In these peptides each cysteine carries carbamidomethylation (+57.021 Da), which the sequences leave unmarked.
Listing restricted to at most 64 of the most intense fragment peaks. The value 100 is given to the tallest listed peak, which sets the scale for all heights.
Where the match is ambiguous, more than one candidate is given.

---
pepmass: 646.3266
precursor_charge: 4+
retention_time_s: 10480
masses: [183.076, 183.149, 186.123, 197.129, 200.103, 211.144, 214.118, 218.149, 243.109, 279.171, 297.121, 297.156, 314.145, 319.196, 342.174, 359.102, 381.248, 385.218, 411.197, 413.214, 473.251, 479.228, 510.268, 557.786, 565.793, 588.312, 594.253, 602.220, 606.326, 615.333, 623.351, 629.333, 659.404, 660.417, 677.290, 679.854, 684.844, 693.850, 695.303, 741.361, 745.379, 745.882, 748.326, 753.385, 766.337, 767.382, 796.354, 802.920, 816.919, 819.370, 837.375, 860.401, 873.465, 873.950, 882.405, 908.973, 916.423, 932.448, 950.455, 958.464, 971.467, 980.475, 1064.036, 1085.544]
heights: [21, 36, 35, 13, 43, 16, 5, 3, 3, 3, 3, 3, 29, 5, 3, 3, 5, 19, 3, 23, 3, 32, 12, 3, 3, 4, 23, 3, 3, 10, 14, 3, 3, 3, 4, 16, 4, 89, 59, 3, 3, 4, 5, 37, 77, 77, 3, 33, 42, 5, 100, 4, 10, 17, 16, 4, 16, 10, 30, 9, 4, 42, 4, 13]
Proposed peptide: AQNVPLPVSTLVEFVIAATDCTAK + a calcium ion in place of two protons (+37.947 Da) (site open)
Probability: 90%
Fragment matches:
837.375 y8
766.337 y7
695.303 y6
200.103 b2
980.475 y18²⁺
183.149 int(PL-CO)
186.123 int(NV-CO)
479.228 y4
950.455 y9
314.145 b3
594.253 y5
413.214 b4
183.076 b2-NH3
385.218 a4
882.405 y16²⁺
211.144 int(PL)
623.351 b6
1085.544 y20²⁺
197.129 int(VP)
510.268 b5
932.448 y9-H2O
748.326 y7-H2O
819.370 y8-H2O
319.196 y3
214.118 int(NV)
677.290 y6-H2O
971.467 y18-H2O²⁺
342.174 int(QNV)
297.121 b3-NH3
243.109 int(QN)
606.326 b6-NH3
218.149 y2

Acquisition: Protease used: trypsin. The peptides were measured on Q Exactive Plus.